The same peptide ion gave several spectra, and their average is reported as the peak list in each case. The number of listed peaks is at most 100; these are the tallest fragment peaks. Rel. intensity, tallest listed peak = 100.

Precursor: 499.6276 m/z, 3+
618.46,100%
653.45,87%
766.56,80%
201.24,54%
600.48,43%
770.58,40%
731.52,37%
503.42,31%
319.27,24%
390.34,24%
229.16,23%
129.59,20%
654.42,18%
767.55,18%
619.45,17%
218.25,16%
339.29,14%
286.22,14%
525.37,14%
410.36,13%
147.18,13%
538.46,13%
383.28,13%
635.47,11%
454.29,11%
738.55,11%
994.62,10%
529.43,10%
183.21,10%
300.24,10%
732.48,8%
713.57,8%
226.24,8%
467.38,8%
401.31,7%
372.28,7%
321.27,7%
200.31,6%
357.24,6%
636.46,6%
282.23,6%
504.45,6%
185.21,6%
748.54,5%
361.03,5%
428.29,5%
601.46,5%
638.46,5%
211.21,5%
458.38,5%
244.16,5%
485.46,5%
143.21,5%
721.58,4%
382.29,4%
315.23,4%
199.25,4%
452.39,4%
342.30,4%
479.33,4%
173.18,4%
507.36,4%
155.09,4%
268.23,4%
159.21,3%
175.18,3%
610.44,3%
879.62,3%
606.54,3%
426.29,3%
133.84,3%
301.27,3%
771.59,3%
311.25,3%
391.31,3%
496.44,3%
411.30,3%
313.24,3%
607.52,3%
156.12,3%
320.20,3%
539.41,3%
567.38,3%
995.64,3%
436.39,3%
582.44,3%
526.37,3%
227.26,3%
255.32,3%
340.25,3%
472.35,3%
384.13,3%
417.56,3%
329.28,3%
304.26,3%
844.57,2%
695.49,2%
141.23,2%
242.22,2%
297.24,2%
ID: KPLAGADLLDLATAK (very high)
Modified residues: none
Calculated monoisotopic mass: 1495.8610 Da
Share of listed intensity explained: 60%
Order not fixed by the main ion series: K1-P2
Interpreted peaks:
- 147.18: y1
- 201.24: y2-NH3
- 218.25: y2
- 226.24: b2
- 319.27: y3
- 321.27: b3-H2O
- 339.29: b3
- 372.28: y4-H2O
- 390.34: y4
- 391.31: y4 isotope
- 410.36: b4
- 411.30: b4 isotope
- 467.38: b5
- 503.42: y5
- 504.45: y5 isotope
- 538.46: b6
- 539.41: b6 isotope
- 618.46: y6
- 619.45: y6 isotope
- 635.47: b7-H2O
- 653.45: b7
- 654.42: b7 isotope
- 731.52: y7
- 732.48: y7 isotope
- 748.54: b8-H2O
- 766.56: b8
- 767.55: b8 isotope
- 844.57: y8
- 879.62: b9
- 994.62: b10
- 995.64: b10 isotope

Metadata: Sample source (organism): Zea mays. Method used for fragmentation: HCD. MS2 resolution: low (0.5 m/z tolerance).